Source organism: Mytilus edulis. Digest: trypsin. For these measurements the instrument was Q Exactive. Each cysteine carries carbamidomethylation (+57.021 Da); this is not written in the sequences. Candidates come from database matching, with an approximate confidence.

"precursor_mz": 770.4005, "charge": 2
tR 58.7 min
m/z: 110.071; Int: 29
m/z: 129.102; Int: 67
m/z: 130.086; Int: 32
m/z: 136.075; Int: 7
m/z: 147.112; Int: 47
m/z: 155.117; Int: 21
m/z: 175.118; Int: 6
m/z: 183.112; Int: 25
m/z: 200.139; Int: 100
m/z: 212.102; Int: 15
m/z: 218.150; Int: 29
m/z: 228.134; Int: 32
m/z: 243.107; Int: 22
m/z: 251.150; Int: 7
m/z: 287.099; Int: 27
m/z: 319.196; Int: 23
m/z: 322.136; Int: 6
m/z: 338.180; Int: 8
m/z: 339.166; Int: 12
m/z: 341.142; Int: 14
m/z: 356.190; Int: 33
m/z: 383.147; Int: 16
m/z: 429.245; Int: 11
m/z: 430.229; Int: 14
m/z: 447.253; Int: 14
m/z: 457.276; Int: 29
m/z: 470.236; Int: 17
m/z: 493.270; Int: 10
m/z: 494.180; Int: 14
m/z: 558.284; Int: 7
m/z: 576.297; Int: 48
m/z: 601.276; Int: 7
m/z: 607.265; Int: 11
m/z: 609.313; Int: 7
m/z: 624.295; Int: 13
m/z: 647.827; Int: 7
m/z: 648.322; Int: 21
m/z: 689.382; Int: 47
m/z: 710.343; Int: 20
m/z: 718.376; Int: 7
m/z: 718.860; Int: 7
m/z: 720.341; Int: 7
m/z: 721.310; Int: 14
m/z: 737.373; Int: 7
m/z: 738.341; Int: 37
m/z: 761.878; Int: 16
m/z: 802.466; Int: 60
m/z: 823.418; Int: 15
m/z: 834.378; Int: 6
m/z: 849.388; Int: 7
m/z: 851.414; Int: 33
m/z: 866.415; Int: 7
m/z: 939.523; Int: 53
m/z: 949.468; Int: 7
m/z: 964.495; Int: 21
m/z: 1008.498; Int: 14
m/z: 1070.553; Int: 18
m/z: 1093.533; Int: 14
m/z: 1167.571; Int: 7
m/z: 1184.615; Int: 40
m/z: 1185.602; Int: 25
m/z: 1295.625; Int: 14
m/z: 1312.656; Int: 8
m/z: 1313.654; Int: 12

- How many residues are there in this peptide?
  13 residues long.

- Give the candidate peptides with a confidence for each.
  1. NLQNMHLIEQTAK (confidence 0.99)

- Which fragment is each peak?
  a2 200.14
y1-H2O 129.10
y7 802.47
y8 939.52
y5 576.30
y1 147.11
y6 689.38
y10 1184.62
b6 738.34
b7 851.41
b3 356.19
b2 228.13
y1-NH3 130.09
y2 218.15
imm(H) 110.07
y3 319.20
internal QN 243.11
y11-NH3 2+ 648.32
b8 964.50
a6 710.34
y9 1070.55
b4 470.24
internal NMH 383.15
parent-NH3 2+ 761.88
a7 823.42
b9 1093.53
y4 447.25
y11-NH3 1295.63
y4-NH3 430.23
b6-NH3 721.31
b3-NH3 339.17
y11 isotope 1313.65
y4-H2O 429.25
b3-H2O 338.18
y11 1312.66
internal HL 251.15
y10-NH3 1167.57
y11-H2O 2+ 647.83
b5 601.28
y5-H2O 558.28
b7-NH3 834.38